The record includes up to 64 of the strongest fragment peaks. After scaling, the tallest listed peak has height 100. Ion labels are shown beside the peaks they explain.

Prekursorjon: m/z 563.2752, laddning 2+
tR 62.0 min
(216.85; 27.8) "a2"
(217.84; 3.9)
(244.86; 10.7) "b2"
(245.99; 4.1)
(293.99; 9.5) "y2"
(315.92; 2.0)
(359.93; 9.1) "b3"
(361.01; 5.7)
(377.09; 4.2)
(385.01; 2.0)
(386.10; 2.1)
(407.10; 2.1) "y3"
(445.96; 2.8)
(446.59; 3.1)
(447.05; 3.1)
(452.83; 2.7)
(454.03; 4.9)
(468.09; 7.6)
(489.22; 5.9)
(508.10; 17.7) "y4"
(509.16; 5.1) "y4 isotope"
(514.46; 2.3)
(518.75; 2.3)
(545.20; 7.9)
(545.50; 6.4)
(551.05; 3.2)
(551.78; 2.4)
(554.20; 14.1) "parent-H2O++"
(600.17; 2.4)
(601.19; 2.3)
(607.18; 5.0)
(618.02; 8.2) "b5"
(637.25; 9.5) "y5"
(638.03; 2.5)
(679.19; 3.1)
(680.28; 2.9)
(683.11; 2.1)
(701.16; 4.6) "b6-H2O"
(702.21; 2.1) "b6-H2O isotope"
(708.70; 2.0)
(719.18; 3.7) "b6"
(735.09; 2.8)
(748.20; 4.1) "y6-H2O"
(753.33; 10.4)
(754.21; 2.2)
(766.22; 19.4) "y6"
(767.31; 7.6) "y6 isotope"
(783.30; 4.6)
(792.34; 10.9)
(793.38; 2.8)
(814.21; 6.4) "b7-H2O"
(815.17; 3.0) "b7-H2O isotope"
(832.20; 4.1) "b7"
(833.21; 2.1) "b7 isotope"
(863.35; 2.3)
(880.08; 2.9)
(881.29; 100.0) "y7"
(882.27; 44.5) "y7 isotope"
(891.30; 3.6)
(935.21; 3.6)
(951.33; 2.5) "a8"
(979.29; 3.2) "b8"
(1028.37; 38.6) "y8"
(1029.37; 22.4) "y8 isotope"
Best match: PFDEETLFK (99%)
Modified residues: none
Chemical formula: C53H76N10O17
Calculated monoisotopic mass: 1124.5390 Da
Mass error: -2.8 ppm
Explained intensity: 72%
Bonds covered: 8 of 8
Order not shown by the fragments: none

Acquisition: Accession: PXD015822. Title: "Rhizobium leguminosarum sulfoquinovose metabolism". The sample under study is from Rhizobium cf. leguminosarum. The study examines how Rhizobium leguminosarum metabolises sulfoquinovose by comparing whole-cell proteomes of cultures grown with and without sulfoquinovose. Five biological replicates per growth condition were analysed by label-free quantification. Whole-cell lysates in SDS buffer, acetone precipitation, urea/thiourea resuspension, TCEP reduction, chloroacetamide alkylation, overnight trypsin digestion, C18 StageTip cleanup; label-free DDA on LTQ Orbitrap Elite. Experimental condition: material: whole cell lysate; treatment: sulfoquinovose. For digestion, trypsin was used. MS2 spectra: CID, acquired on LTQ Orbitrap Elite. The fragment scans are low resolution (about ±0.5 m/z).